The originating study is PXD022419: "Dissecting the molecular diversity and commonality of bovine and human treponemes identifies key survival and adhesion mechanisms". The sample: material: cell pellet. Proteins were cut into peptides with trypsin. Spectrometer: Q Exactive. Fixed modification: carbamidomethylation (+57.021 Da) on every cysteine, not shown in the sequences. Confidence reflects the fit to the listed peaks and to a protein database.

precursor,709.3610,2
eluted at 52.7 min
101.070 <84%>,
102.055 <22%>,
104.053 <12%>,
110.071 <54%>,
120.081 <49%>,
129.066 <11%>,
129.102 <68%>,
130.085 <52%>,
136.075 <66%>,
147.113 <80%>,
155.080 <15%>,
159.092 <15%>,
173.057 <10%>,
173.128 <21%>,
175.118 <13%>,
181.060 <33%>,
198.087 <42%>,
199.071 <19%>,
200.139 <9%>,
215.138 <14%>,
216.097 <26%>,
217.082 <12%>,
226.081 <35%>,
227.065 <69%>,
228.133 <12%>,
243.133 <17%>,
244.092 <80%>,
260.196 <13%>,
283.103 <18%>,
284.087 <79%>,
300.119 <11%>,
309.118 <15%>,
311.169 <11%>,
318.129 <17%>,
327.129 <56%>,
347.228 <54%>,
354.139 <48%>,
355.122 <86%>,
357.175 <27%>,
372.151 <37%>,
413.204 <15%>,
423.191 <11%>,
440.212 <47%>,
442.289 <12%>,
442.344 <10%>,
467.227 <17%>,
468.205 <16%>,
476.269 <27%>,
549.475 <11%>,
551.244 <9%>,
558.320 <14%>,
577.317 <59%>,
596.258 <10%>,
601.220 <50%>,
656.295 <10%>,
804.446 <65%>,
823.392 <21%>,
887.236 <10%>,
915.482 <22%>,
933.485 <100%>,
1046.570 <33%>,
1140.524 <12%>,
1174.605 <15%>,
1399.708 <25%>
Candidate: QDGAIENLTESIK
How sure: 0.99
Lower-ranked matches: -
PTMs: none
Chemical formula: C59H100N16O24
Mass error: -1.5 ppm
Source protein: Tetratricopeptide repeat protein (HMPREF9195_01584, A0AA87NQ19)
Protein positions: 907-919
Neutral mass: 1416.707 Da
Residues the ladder does not order: Q1-D2, G3-A4, N7-L8
Peak assignments: 147.113 = y1, 260.196 = y2, 347.228 = y3, 476.269 = y4, 577.317 = y5, 804.446 = y7, 933.485 = y8, 1046.570 = y9, 244.092 = b2, 372.151 = b4, 129.102 = y1-H2O, 130.085 = y1-NH3, 915.482 = y8-H2O, 226.081 = b2-H2O, 227.065 = b2-NH3, 283.103 = b3-H2O, 284.087 = b3-NH3, 354.139 = b4-H2O, 355.122 = b4-NH3, 467.227 = b5-H2O, 468.205 = b5-NH3, 823.392 = b8-H2O, 1140.524 = b11-H2O, 101.070 = a1, 216.097 = a2, 129.066 = internal GA, 173.057 = internal DG, 199.071 = internal ES-H2O, 200.139 = internal NL-CO, 215.138 = internal LT, 217.082 = internal ES, 228.133 = internal NL, 243.133 = internal IE, 300.119 = internal TES-H2O, 318.129 = internal TES, 357.175 = internal IEN, 102.055 = Imm-E